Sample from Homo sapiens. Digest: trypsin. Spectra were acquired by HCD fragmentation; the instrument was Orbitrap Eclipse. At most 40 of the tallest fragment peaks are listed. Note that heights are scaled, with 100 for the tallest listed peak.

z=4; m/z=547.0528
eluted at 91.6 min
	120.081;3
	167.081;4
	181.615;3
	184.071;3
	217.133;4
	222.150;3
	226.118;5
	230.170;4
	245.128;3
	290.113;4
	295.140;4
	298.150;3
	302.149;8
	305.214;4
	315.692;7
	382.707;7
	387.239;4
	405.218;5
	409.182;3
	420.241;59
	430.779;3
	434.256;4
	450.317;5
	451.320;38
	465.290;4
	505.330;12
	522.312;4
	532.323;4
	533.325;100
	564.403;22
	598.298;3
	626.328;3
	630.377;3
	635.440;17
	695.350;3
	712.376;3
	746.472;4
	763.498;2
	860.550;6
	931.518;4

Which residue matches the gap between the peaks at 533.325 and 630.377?
A difference of 97.052 is observed; it matches proline (P), residue mass 97.053.

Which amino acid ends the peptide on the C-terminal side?
That is lysine (K).

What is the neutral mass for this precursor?
With 1.00728 as the proton mass, (m/z − 1.00728) × 4 = 2184.182 Da.

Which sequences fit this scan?
[+304.2071]-DLPPFGINS[+79.9663]PQALK[+304.2071]
Probability correct: 0.99
Other candidates: -

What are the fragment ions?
{"imm F": 120.08, "internal PF-CO": 217.13, "internal PQ": 226.12, "internal PF": 245.13, "internal PFG": 302.15, "tag ion": 305.21, "b1": 420.24, "y5++": 430.78, "y1": 451.32, "y6-H3PO4++": 465.29, "a2": 505.33, "y7-H3PO4++": 522.31, "b2": 533.33, "y2": 564.40, "internal PPFGIN": 626.33, "b3": 630.38, "y3": 635.44, "y4-NH3": 746.47, "y4": 763.50, "y5": 860.55, "b6": 931.52}

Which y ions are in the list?
y1, y2, y3, y4 and y5.

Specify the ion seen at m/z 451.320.
What appears at m/z 451.320 is y1, namely the last residue (K), charge 1+.

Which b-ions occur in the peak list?
b1, b2, b3 and b6.

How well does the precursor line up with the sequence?
Referenced to the computed m/z of 547.0533, the error is -0.9 ppm.